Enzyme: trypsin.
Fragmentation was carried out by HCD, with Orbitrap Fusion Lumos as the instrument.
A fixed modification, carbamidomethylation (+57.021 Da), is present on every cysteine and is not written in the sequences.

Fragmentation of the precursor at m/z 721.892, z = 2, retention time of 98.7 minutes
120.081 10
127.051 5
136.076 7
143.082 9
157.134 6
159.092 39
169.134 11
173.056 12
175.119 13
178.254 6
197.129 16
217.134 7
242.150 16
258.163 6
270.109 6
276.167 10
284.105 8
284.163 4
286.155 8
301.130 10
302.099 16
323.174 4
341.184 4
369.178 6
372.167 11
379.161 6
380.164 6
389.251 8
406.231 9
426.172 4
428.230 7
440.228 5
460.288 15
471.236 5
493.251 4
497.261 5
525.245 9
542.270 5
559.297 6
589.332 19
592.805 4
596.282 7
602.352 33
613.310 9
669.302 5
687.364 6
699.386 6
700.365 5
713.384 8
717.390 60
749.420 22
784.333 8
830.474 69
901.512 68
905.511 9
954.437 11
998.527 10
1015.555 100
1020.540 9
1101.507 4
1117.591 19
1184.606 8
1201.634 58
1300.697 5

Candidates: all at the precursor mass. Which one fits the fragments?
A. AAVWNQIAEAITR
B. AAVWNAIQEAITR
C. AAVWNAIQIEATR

Pick B, AAVWNAIQEAITR. For the b and y ions, the match counts are 13 for A, 16 for B and 14 for C.

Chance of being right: 99%
Fragment ions: 143.082 = b2 | 159.092 = Imm-W | 175.119 = y1 | 242.150 = b3 | 258.163 = int. VW-CO | 276.167 = y2 | 286.155 = int. VW | 301.130 = int. WN | 372.167 = int. WNA | 389.251 = y3 | 428.230 = b4 | 460.288 = y4 | 471.236 = int. AVWN | 525.245 = b5-NH3 | 542.270 = b5 | 589.332 = y5 | 592.805 = y10-NH3^2 | 596.282 = b6-NH3 | 613.310 = b6 | 699.386 = y6-H2O | 700.365 = y6-NH3 | 713.384 = prec-NH3^2 | 717.390 = y6 | 830.474 = y7 | 901.512 = y8 | 998.527 = y9-NH3 | 1015.555 = y9 | 1184.606 = y10-NH3 | 1201.634 = y10 | 1300.697 = y11